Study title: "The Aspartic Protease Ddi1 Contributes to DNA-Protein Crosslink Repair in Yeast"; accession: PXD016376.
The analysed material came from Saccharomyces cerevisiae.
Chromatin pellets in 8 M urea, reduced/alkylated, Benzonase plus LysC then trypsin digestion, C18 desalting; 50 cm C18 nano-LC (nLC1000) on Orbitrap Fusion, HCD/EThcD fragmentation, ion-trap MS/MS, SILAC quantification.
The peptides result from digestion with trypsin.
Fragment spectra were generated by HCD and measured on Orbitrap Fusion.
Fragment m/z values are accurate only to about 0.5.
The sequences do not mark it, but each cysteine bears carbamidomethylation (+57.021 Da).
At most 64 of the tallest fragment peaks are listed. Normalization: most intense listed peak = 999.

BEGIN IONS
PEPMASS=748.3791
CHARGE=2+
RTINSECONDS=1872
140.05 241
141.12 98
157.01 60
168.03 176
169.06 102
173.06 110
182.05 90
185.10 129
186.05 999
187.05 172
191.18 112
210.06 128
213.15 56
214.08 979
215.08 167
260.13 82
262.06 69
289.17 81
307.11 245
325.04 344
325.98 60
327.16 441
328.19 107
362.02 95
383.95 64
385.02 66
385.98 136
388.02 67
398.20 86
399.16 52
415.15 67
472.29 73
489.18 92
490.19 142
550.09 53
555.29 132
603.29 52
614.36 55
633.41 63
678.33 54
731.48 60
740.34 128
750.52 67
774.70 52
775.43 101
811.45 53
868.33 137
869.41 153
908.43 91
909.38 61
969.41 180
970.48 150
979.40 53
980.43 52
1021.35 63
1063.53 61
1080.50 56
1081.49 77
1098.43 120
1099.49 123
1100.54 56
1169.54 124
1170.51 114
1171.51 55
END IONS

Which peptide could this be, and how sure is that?
NVIAETGAGQHGVATA (99%)

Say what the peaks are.
y2-H2O at 173.06, a2 at 186.05, y2 at 191.18, b2 at 214.08, y3 at 262.06, b3 at 327.16, b4 at 398.20, y6 at 555.29, y8 at 740.34, y9 at 811.45, y10 at 868.33, y11 at 969.41, y12-H2O at 1080.50, y12-NH3 at 1081.49, y12 at 1098.43, y13 at 1169.54, y13 isotope at 1170.51

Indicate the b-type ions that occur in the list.
b2, b3 and b4.

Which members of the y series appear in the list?
y2, y3, y6, y8, y9, y10, y11, y12 and y13.

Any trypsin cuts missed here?
No missed sites.